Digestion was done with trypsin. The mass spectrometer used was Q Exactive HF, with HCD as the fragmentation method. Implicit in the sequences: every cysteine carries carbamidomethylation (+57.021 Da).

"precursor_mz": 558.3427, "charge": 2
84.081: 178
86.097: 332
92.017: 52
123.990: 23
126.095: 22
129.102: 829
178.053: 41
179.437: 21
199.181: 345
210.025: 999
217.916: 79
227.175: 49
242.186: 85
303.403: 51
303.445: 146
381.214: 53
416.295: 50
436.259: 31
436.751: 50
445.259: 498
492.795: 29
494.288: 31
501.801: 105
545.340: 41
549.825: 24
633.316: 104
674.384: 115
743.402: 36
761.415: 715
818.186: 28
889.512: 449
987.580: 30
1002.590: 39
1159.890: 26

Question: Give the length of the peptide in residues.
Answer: Residue count: 9.

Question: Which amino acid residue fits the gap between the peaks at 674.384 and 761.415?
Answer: The spacing comes out at 87.031. That corresponds to serine (S), residue mass 87.032.

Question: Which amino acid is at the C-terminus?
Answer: That is lysine (K).

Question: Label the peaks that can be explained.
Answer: 84.081 -> Imm-K-NH3, 86.097 -> Imm-L/I, 129.102 -> y1-H2O+, 199.181 -> a2+, 227.175 -> b2+, 242.186 -> internal LK, 381.214 -> y6++, 416.295 -> y3+, 445.259 -> y7++, 492.795 -> y8-H2O++, 501.801 -> y8++, 545.340 -> y4+, 549.825 -> prec-NH3++, 674.384 -> y5+, 743.402 -> y6-H2O+, 761.415 -> y6+, 889.512 -> y7+, 1002.590 -> y8+

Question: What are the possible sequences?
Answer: LLKSEEIRK (0.99)

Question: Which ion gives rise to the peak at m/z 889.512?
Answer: m/z 889.512 is due to y7+, that is, the last 7 residues (KSEEIRK), charge 1+.